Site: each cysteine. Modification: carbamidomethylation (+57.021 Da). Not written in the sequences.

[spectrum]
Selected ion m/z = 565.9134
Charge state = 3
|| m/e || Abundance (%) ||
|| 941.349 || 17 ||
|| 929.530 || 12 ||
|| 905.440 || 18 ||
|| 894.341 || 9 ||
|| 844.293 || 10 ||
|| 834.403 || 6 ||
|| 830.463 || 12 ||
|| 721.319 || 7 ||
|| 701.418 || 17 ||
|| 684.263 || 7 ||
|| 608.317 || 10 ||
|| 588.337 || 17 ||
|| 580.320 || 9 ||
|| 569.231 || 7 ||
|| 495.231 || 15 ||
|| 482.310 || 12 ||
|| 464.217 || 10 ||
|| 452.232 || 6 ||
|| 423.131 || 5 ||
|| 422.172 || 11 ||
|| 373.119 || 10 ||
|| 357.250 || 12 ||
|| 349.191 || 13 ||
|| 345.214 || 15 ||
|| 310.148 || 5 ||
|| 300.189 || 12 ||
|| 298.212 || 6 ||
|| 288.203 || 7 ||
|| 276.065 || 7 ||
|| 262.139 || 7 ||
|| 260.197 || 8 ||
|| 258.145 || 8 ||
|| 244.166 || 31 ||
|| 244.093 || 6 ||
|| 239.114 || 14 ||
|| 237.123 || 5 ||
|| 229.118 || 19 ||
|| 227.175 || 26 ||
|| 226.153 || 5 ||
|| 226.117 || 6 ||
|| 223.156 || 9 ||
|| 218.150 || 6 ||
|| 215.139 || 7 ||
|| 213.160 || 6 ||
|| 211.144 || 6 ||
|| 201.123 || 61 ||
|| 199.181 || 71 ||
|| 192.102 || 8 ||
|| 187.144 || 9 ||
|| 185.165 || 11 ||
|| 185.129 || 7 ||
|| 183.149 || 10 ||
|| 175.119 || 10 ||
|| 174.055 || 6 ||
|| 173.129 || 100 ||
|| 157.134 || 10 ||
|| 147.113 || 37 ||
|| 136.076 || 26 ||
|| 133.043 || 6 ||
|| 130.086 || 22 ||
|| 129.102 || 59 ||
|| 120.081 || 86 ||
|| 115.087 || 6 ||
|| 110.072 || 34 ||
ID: THAQGIFPCDFCDK (confidence 99%)
Precursor mass error: +0.2 ppm | Matched intensity: 35% | Order not shown by the fragments: T1-H2, Q4-G5
Matched peaks:
147.113,y1
262.139,y2
422.172,y3
569.231,y4
684.263,y5
844.293,y6
941.349,y7
239.114,b2
310.148,b3
495.231,b5
608.317,b6
129.102,y1-H2O
130.086,y1-NH3
580.320,a6
373.119,internal PCD
423.131,internal CDF
110.072,H immonium
120.081,F immonium
133.043,C(cam) immonium

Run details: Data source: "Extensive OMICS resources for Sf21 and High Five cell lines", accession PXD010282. The study's record names Spodoptera frugiperda and Trichoplusia ni. Sample details: strain: Sf21; material: cells; extract: tryptic peptides, high pH reversed-phase prefractionated; method: MaxQuant Andromeda peak list, HCD FTMS. The protease here was trypsin. Fragment peaks have been charge-reduced to 1+ wherever their charge could be determined.